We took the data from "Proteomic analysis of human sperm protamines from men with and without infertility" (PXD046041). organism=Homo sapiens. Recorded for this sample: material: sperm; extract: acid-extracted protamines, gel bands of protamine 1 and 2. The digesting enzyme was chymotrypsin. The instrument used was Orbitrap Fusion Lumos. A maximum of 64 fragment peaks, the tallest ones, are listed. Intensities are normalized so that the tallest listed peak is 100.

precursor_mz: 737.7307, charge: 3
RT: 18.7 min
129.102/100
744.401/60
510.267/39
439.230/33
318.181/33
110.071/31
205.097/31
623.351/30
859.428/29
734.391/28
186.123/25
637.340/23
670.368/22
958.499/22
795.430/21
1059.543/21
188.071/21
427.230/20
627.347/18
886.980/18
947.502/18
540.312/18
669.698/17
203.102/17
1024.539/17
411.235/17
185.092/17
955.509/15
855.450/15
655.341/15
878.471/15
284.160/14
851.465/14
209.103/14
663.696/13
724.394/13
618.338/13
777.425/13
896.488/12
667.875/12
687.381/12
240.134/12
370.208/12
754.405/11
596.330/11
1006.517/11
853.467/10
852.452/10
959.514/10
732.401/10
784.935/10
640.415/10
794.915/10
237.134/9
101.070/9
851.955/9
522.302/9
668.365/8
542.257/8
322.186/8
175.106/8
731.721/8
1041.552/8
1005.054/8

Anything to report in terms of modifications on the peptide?
No modification to report.

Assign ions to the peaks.
205.097 is y1, 318.181 is y2, 687.381 is y6, 744.401 is y7, 859.428 is y8, 958.499 is y9, 1059.543 is y10, 794.915 is y15++, 851.465 is y16++, 886.980 is y17++, 955.509 is y18++, 637.340 is y18+++, 670.368 is y19+++, 203.102 is b2, 439.230 is b4, 510.267 is b5, 623.351 is b6, 724.394 is b7, 795.430 is b8, 896.488 is b9, 1024.539 is b10, 627.347 is b12++, 734.391 is b14++, 947.502 is b19++, 185.092 is b2-H2O, 284.160 is b3-H2O, 777.425 is b8-H2O, 878.471 is b9-H2O, 618.338 is b12-H2O++, 667.875 is b13-H2O++, 668.365 is b13-NH3++, 175.106 is a2, 411.235 is a4, 731.721 is p-H2O+++, 186.123 is internal GK, 209.103 is internal HA, 237.134 is internal VH, 322.186 is internal HAI, 370.208 is internal PSGK, 101.070 is Imm-Q, 110.071 is Imm-H

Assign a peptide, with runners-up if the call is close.
TTVHAITATQKTVDGPSGKLW
Est. probability: 99%